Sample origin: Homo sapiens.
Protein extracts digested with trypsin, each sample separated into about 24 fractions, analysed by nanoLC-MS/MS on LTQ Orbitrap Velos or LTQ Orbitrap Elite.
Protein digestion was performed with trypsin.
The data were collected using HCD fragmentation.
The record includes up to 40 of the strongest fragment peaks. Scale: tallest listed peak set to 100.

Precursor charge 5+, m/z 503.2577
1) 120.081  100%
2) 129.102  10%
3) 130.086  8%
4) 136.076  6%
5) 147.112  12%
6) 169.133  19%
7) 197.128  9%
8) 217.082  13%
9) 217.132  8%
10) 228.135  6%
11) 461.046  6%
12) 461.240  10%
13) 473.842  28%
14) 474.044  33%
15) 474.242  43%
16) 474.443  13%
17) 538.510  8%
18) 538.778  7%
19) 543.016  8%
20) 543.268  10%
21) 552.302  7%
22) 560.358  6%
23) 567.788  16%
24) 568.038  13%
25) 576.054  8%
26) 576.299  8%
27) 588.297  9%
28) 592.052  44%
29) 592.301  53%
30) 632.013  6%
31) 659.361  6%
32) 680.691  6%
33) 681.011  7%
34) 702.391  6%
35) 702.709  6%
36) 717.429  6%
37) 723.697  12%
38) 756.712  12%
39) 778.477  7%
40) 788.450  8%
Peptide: FPVEM[+15.9949]THNHNFRLNEREVVK
Confidence: 0.90
PTMs: oxidation on M5; Chemical formula: C110H170N34O32S; Monoisotopic mass: 2511.2441 Da; Error: +3.2 ppm; Cleavages seen: 7 of 19; Taxon: Homo sapiens; Measured neutral mass: 2511.252 Da; Stretches of unproven order: M5-H7, N8-H9, N10-V19
Interpreted peaks:
1) 120.081  100% (F immonium)
2) 129.102  10% (y1-H2O)
3) 130.086  8% (y1-NH3)
4) 136.076  6% (n/a)
5) 147.112  12% (y1)
6) 169.133  19% (n/a)
7) 197.128  9% (n/a)
8) 217.082  13% (n/a)
9) 217.132  8% (a2)
10) 228.135  6% (n/a)
11) 461.046  6% (n/a)
12) 461.240  10% (n/a)
13) 473.842  28% (y19^5)
14) 474.044  33% (y19^5 13C)
15) 474.242  43% (y19^5 13C2)
16) 474.443  13% (y19^5 13C3)
17) 538.510  8% (n/a)
18) 538.778  7% (n/a)
19) 543.016  8% (n/a)
20) 543.268  10% (n/a)
21) 552.302  7% (y13+++)
22) 560.358  6% (n/a)
23) 567.788  16% (n/a)
24) 568.038  13% (n/a)
25) 576.054  8% (n/a)
26) 576.299  8% (n/a)
27) 588.297  9% (n/a)
28) 592.052  44% (n/a)
29) 592.301  53% (n/a)
30) 632.013  6% (n/a)
31) 659.361  6% (n/a)
32) 680.691  6% (y16+++)
33) 681.011  7% (n/a)
34) 702.391  6% (y11++)
35) 702.709  6% (n/a)
36) 717.429  6% (n/a)
37) 723.697  12% (y17+++)
38) 756.712  12% (y18+++)
39) 778.477  7% (n/a)
40) 788.450  8% (n/a)